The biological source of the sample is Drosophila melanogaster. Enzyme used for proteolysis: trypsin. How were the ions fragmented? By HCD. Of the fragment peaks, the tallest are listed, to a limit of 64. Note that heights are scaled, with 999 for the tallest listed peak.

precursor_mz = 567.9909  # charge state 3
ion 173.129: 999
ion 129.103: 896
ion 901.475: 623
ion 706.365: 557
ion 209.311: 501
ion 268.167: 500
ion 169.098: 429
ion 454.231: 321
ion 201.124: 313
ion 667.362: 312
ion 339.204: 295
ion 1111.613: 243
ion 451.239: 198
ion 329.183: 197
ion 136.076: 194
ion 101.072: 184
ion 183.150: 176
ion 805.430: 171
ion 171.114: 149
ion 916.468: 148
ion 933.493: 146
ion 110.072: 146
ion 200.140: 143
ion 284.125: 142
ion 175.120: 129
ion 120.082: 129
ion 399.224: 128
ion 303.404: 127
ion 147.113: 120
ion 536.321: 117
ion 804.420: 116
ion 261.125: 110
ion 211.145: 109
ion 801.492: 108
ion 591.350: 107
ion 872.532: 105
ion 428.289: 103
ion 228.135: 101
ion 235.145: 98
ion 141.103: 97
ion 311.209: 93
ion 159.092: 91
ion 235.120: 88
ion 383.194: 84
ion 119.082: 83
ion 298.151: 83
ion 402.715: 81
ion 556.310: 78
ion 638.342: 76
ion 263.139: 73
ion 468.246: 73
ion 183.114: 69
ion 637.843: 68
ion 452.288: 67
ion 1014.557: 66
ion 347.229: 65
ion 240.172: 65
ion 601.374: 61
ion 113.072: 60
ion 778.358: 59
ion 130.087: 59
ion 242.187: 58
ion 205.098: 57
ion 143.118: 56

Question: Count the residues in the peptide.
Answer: The peptide has 14 residues.

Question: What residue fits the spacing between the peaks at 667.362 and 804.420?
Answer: The step is 137.058; histidine (H) has residue mass 137.059 and matches it.

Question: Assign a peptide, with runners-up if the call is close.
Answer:
* SLKVYPLPHMYVVR [99%]

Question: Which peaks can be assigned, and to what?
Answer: 110.072 = imm(H); 136.076 = imm(Y); 173.129 = a2; 175.120 = y1; 183.114 = b2-H2O; 183.150 = internal PL-CO; 201.124 = b2; 211.145 = internal PL; 235.120 = internal PH; 235.145 = internal VY-CO; 242.187 = internal LK; 261.125 = internal YP; 263.139 = internal VY; 311.209 = b3-H2O; 402.715 = y6 2+; 428.289 = b4; 451.239 = y7 2+; 536.321 = y4; 556.310 = y9 2+; 591.350 = b5; 637.843 = y10 2+; 638.342 = y10 2+ iso1; 667.362 = y5; 801.492 = b7; 804.420 = y6; 901.475 = y7; 1014.557 = y8; 1111.613 = y9

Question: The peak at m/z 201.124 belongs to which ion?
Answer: What appears at m/z 201.124 is b2, namely the first 2 residues (SL), charge 1+.